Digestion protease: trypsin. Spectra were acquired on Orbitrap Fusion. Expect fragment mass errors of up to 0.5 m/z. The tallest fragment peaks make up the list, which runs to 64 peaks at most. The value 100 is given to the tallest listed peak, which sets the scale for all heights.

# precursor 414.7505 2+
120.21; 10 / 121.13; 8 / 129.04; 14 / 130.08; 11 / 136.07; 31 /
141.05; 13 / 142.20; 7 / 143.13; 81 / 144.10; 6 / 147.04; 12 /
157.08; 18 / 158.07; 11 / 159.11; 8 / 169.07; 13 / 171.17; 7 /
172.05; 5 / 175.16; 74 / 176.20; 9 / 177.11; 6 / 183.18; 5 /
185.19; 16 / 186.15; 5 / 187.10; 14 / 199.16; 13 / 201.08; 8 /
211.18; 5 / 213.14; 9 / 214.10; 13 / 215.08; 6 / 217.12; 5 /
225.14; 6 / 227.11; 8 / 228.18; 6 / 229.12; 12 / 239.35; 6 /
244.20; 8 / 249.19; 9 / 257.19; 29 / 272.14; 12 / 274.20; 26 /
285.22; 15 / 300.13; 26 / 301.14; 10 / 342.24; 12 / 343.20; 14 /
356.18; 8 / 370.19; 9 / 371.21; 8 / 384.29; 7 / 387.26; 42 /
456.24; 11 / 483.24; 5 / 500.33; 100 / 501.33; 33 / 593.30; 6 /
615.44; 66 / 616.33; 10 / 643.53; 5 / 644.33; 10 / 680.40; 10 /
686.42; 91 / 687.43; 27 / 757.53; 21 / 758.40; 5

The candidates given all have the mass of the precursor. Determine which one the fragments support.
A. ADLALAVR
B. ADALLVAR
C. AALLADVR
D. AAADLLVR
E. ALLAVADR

D, i.e. AAADLLVR. Matches among the b and y ions: 6 for A, 4 for B, 5 for C, 9 for D and 4 for E.

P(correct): 0.99
Fragment ions: 500.33 y4; 686.42 y6; 143.13 b2; 175.16 y1; 615.44 y5; 387.26 y3; 501.33 y4 M+1; 257.19 y2-NH3; 687.43 y6 M+1; 274.20 y2; 757.53 y7; 157.08 y1-H2O; 214.10 b3; 616.33 y5 M+1; 758.40 y7 M+1; 483.24 y4-NH3